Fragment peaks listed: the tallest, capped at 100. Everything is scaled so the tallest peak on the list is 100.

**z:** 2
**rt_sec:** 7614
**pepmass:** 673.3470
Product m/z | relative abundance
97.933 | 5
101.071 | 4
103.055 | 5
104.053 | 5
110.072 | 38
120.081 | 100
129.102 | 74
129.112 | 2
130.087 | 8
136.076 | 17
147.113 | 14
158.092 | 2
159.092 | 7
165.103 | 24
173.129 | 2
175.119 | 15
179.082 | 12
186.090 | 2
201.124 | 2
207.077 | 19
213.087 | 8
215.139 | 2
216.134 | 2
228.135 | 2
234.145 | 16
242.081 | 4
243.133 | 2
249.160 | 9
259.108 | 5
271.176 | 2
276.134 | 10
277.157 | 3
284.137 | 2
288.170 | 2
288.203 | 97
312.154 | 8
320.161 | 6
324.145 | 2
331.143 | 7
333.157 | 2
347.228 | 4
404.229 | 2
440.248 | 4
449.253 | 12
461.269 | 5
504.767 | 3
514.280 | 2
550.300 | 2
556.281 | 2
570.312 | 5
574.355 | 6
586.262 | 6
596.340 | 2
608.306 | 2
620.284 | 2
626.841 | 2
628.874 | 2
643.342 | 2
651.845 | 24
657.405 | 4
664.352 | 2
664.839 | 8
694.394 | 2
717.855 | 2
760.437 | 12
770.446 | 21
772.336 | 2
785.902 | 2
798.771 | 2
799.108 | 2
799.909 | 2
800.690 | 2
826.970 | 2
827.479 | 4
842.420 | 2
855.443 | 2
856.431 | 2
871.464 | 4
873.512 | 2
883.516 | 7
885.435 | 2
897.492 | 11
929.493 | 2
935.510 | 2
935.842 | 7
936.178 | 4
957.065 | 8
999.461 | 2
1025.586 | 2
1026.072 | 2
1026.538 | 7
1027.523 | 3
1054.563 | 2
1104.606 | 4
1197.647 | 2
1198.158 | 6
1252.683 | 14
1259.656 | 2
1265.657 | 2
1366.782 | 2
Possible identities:
* [+43.0058]-YLEHWLNLSK [fairly high, 90%]
Chemical formula: C63H92N16O17
Calculated mass: 1344.6826 Da
Precursor error: -2.4 ppm
Share of listed intensity explained: 38%
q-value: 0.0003
Source protein: phosphoenolpyruvate carboxykinase (GTP) (NEMVEDRAFT_v1g166166, A7S416)
Species: Nematostella vectensis
Precursor neutral mass: 1344.679 Da
Residues the ladder does not order: none
Ions assigned: {"y1-H2O+": 129.102, "H immonium": 110.072, "b1+": 207.077, "Y immonium": 136.076, "y2+": 234.145, "y1+": 147.113, "a1+": 179.082, "y7++": 449.253, "y6+": 760.437, "y7+": 897.492, "y1-NH3+": 130.087, "prec-NH3++": 664.839, "y8+": 1026.538, "W immonium": 159.092, "b2+": 320.161, "y5+": 574.355, "b4+": 586.262, "y9++": 570.312, "y4+": 461.269, "y3+": 347.228, "y7-H2O++": 440.248, "y8-H2O++": 504.767, "b7+": 999.461, "y2-H2O+": 216.134, "b6+": 885.435, "prec-H2O++": 664.352, "b5+": 772.336}

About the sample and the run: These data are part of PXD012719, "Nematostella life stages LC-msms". Organism of origin: Nematostella vectensis. Enzymatic digestion was performed using trypsin. The instrument in this experiment was Q Exactive; ions were fragmented by HCD.